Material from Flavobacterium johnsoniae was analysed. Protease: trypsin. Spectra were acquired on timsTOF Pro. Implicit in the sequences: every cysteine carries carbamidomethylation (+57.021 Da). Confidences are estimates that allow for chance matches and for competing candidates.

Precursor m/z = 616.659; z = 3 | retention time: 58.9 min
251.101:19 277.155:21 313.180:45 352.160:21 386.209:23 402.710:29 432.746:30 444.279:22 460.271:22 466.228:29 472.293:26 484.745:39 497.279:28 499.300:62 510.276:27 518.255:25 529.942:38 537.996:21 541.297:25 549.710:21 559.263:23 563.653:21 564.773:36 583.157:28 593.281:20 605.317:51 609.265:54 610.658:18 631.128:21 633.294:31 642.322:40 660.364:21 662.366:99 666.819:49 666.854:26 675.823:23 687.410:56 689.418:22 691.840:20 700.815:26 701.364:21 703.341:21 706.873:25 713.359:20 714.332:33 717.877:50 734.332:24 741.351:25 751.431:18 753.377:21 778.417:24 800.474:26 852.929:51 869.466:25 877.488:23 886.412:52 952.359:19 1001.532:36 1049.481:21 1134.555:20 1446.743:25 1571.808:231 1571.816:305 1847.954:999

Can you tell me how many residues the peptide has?
Residue count: 15.

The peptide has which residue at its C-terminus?
K (lysine).

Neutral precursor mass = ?
1846.955 Da, obtained as 3 × (m/z − 1.00728).

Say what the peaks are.
m/z 444.28: y4
m/z 687.41: y6 +KD
m/z 800.47: y7 +I
m/z 660.36: y11^2
m/z 717.88: y12^2 +D
m/z 1571.81: y13 +H
m/z 277.16: b2 +YI
m/z 642.32: b5 +HDL
m/z 753.38: b12^2
m/z 541.30: y5-H2O
m/z 610.66: prec-H2O^3
m/z 1847.95: prec

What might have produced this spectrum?
  YIHDLQDYIKDTPVK [99%]